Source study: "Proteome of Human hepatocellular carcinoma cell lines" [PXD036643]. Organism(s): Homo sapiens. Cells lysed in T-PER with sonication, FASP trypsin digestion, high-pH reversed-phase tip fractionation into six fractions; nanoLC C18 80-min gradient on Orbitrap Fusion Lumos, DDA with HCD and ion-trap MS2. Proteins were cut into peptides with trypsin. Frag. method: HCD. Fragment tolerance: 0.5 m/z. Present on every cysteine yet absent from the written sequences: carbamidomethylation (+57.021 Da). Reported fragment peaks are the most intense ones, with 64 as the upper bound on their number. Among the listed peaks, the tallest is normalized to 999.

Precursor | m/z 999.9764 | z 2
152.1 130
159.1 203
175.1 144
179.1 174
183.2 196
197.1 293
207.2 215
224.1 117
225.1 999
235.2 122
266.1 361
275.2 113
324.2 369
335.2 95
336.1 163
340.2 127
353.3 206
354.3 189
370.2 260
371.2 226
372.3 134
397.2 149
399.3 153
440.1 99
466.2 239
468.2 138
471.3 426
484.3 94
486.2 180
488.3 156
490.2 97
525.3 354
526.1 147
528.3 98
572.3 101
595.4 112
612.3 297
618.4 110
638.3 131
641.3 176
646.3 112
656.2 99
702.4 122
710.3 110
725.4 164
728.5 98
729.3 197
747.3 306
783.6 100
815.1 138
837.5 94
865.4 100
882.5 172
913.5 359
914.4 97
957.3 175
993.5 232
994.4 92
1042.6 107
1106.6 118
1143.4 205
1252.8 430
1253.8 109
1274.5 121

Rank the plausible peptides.
HSFNCTPIEGMLSHQLK, probability 99%

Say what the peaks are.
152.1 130 unknown
159.1 203 unknown
175.1 144 unknown
179.1 174 unknown
183.2 196 unknown
197.1 293 a2
207.2 215 b2-H2O
224.1 117 unknown
225.1 999 b2
235.2 122 unknown
266.1 361 unknown
275.2 113 unknown
324.2 369 unknown
335.2 95 unknown
336.1 163 unknown
340.2 127 unknown
353.3 206 unknown
354.3 189 unknown
370.2 260 y3-H2O
371.2 226 unknown
372.3 134 unknown
397.2 149 unknown
399.3 153 unknown
440.1 99 unknown
466.2 239 unknown
468.2 138 b4-H2O
471.3 426 unknown
484.3 94 unknown
486.2 180 b4
488.3 156 unknown
490.2 97 unknown
525.3 354 y4
526.1 147 y4 iso1
528.3 98 unknown
572.3 101 unknown
595.4 112 y5-NH3
612.3 297 y5
618.4 110 unknown
638.3 131 unknown
641.3 176 unknown
646.3 112 b5
656.2 99 unknown
702.4 122 unknown
710.3 110 unknown
725.4 164 y6
728.5 98 unknown
729.3 197 b6-H2O
747.3 306 b6
783.6 100 unknown
815.1 138 unknown
837.5 94 unknown
865.4 100 unknown
882.5 172 unknown
913.5 359 y8
914.4 97 y8 iso1
957.3 175 b8
993.5 232 unknown
994.4 92 unknown
1042.6 107 y9
1106.6 118 unknown
1143.4 205 b10
1252.8 430 y11
1253.8 109 y11 iso1
1274.5 121 b11

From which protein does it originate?
Proliferation-associated protein 2G4 (PA2G4, Q9UQ80), residues 175 to 191.

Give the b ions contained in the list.
b2, b4, b5, b6, b8, b10 and b11.

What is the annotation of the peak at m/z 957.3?
Identity of m/z 957.3: b8 - the first 8 residues (HSFNCTPI), charge 1+.

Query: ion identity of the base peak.
The ion observed at m/z 225.1 is b2. It represents the first 2 residues (HS), charge 1+.